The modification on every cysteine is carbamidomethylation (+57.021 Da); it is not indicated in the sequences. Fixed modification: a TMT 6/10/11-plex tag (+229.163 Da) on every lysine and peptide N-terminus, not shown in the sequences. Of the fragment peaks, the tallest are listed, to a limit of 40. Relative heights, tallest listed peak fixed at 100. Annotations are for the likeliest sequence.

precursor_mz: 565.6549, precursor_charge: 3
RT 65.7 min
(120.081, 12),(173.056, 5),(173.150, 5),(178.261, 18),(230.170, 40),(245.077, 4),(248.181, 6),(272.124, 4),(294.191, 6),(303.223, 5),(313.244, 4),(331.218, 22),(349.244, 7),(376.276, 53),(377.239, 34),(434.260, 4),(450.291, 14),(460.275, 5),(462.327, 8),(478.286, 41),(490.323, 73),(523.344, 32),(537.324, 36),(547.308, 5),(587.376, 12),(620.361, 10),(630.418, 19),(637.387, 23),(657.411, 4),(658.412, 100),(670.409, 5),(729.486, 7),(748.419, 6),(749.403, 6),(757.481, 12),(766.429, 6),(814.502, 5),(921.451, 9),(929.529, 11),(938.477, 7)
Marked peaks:
120.081: immonium F
173.056: int GD
230.170: intact tag
245.077: int DE
272.124: int VGD
349.244: a1
376.276: y1
377.239: b1
462.327: a2
490.323: b2
523.344: y2
587.376: b3
620.361: y3-NH3
630.418: a4
637.387: y3
658.412: b4
729.486: a5
748.419: y4-H2O
749.403: y4-NH3
757.481: b5
766.429: y4
814.502: b6
921.451: y6-NH3
929.529: b7
938.477: y6
Proposed peptides:
- FLPAVGDENFK: 99%
Modified residues: only the fixed ones | Theoretical neutral mass: 1693.9445 Da | Mass error: -1.0 ppm | Matched intensity: 74% | Cleavages seen: 10 of 10 | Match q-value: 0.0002 | Protein match: Nucleolar protein 1 (Nop2, G3GUM9) | Location: 32-42 | Protein's organism: Cricetulus griseus | Precursor neutral mass: 1693.943 Da | Order not shown by the fragments: none

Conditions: This one is from Cricetulus griseus. The sample: tmt channels: CHO-K1-IgG cells, CHL-YN-IgG cells, lung tissue (triplicates); fraction: 12. Digestion of the proteins employed trypsin. Mass spectrometer Orbitrap Fusion Lumos, fragmentation HCD.